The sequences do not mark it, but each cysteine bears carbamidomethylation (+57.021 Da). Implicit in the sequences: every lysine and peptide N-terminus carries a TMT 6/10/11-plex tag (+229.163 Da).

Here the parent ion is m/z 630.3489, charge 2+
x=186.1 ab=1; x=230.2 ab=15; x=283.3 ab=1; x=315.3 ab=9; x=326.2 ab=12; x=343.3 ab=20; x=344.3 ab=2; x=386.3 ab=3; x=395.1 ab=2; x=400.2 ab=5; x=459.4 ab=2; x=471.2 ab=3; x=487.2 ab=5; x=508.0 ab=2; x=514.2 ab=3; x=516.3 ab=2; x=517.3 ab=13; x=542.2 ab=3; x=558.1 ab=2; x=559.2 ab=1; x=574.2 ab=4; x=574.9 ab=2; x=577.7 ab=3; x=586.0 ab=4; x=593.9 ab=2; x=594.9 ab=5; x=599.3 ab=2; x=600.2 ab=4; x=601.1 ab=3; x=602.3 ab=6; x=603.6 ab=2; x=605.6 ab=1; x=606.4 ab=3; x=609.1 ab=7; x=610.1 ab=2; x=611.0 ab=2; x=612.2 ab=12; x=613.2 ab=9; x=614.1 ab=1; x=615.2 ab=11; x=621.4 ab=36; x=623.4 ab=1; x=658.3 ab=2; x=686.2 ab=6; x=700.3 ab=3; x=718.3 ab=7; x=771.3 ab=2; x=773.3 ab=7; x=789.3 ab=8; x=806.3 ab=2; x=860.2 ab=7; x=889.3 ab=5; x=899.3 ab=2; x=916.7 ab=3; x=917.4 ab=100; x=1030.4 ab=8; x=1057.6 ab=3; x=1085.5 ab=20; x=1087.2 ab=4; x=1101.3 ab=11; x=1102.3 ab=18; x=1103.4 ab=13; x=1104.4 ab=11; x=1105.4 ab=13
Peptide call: LGSSGSAQPAR 0.99
Modifications: only the fixed ones | Monoisotopic mass: 1258.6833 Da | Mass error: -0.0 ppm | Intensity explained: 56% | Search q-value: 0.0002 | Protein match: F-box DNA helicase 1 (Fbh1, Q8K2I9) | Residues whose order the peaks leave open: L1-G2, G5-S6, Q8-A10
Peak annotations: 471.2 y4, 542.2 y5 +A, 686.2 y7 +GS, 773.3 y8 +S, 860.2 y9 +S, 400.2 b2 +LG, 487.2 b3 +S, 574.2 b4 +S, 718.3 b6 +GS, 789.3 b7 +A, 1085.5 b10 +QPA, 326.2 y3-17, 612.2 y6-17, 700.3 b6-18, 1057.6 a10, 315.3 y6^2 or a1, 343.3 b1 or y3, 917.4 y10 or b8, 621.4 prec-18^2

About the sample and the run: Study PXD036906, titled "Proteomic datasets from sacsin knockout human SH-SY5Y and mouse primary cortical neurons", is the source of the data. Derived from Mus musculus. Peptides were generated by digestion with trypsin. The technique used to fragment the peptides was CID. Expect fragment mass errors of up to 0.5 m/z.